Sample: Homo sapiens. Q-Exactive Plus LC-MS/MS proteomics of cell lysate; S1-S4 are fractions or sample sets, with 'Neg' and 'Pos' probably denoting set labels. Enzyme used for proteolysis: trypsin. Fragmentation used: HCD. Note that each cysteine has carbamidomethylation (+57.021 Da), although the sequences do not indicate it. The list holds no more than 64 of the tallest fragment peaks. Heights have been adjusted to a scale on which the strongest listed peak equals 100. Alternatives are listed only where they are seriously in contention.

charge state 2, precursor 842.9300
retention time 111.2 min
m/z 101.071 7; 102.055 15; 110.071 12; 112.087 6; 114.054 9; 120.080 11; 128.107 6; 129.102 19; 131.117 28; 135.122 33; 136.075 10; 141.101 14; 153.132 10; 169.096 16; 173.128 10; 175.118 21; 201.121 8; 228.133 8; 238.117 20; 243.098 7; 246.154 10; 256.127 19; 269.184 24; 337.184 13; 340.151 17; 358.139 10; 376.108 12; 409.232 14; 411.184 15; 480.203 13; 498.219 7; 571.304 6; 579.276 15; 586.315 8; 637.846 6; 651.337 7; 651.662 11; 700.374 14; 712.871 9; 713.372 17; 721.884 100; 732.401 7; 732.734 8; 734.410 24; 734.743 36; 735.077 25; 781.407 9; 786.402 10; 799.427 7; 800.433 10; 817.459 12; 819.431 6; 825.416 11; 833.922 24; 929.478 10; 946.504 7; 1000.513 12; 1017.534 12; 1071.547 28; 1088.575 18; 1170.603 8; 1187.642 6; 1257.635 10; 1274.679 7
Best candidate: [+42.0106]-AEPASVAAESLAGSRAR
Assignment confidence: very strong
Alternative assignments: none found
Precursor error: -5.1 ppm; Backbone bonds with an ion: 11 of 16; Measured neutral mass: 1683.845 Da; Stretches of unproven order: S10-R15
Labelled peaks:
m/z 101.071 7 (?); 102.055 15 (imm E); 110.071 12 (?); 112.087 6 (imm R-NH3); 114.054 9 (b1); 120.080 11 (?); 128.107 6 (?); 129.102 19 (?); 131.117 28 (?); 135.122 33 (?); 136.075 10 (?); 141.101 14 (internal PA-CO); 153.132 10 (?); 169.096 16 (internal PA); 173.128 10 (internal SL-CO); 175.118 21 (y1); 201.121 8 (internal SL); 228.133 8 (?); 238.117 20 (internal PAS-H2O); 243.098 7 (b2); 246.154 10 (y2); 256.127 19 (internal PAS); 269.184 24 (?); 337.184 13 (?); 340.151 17 (b3); 358.139 10 (?); 376.108 12 (?); 409.232 14 (y8^2); 411.184 15 (b4); 480.203 13 (b5-H2O); 498.219 7 (b5); 571.304 6 (?); 579.276 15 (b6-H2O); 586.315 8 (?); 637.846 6 (y13^2); 651.337 7 (?); 651.662 11 (?); 700.374 14 (?); 712.871 9 (y15-H2O^2); 713.372 17 (y15-NH3^2); 721.884 100 (y15^2); 732.401 7 (?); 732.734 8 (?); 734.410 24 (?); 734.743 36 (?); 735.077 25 (?); 781.407 9 (?); 786.402 10 (y16^2); 799.427 7 (?); 800.433 10 (y8-NH3); 817.459 12 (y8); 819.431 6 (?); 825.416 11 (?); 833.922 24 (precursor-H2O^2); 929.478 10 (y9-NH3); 946.504 7 (y9); 1000.513 12 (y10-NH3); 1017.534 12 (y10); 1071.547 28 (y11-NH3); 1088.575 18 (y11); 1170.603 8 (y12-NH3); 1187.642 6 (y12); 1257.635 10 (y13-NH3); 1274.679 7 (y13)